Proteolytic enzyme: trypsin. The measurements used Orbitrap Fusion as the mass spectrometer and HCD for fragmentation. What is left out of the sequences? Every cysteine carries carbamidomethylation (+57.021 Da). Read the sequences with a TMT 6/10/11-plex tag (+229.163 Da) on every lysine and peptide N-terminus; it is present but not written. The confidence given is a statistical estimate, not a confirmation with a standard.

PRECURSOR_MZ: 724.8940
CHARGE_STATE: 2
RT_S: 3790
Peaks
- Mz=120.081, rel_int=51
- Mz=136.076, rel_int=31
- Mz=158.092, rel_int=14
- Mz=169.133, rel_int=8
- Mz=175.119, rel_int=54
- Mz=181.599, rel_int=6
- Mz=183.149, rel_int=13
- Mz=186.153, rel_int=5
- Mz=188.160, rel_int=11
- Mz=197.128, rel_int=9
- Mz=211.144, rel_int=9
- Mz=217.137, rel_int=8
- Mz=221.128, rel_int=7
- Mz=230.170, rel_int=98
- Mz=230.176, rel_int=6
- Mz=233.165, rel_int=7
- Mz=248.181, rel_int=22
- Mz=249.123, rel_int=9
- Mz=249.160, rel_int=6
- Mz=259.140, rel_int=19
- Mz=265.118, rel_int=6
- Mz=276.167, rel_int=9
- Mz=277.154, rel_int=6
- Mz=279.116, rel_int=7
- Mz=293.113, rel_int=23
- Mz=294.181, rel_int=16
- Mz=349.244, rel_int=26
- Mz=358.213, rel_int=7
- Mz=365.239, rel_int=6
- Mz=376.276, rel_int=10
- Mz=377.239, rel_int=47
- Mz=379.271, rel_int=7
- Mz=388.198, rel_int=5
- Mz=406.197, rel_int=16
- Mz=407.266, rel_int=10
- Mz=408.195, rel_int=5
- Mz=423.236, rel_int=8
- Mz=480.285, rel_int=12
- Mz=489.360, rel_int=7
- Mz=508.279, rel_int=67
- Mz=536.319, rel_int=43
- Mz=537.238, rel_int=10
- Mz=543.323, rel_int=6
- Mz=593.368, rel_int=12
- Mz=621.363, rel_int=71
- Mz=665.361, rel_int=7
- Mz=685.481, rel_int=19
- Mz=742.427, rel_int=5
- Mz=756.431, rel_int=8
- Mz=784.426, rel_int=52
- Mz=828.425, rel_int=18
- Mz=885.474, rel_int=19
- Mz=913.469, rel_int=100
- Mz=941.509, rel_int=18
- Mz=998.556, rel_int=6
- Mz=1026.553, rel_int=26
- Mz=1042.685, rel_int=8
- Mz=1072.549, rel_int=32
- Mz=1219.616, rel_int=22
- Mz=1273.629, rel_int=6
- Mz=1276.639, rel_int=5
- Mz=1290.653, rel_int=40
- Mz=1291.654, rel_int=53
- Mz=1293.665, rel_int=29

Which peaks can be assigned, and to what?
913.469: b5; 230.170: intact tag; 621.363: b3; 508.279: b2; 175.119: y1; 784.426: b4; 120.081: imm. F; 377.239: b1; 536.319: y4; 1072.549: y8; 136.076: imm. Y; 1026.553: b6; 349.244: a1; 293.113: YE internal; 259.140: y2-NH3; 885.474: a5; 828.425: y6; 941.509: y7; 406.197: IYE internal; 158.092: y1-NH3; 480.285: a2; 593.368: a3; 537.238: MIYE internal; 276.167: y2; 249.123: FT internal; 756.431: a4; 423.236: y3; 221.128: FT-CO internal; 665.361: y5; 277.154: IY internal; 265.118: YE-CO internal; 249.160: IY-CO internal; 998.556: a6; 408.195: MIY internal

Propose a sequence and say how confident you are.
FMIYELFTR - near certain, 99%

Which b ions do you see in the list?
b1, b2, b3, b4, b5 and b6.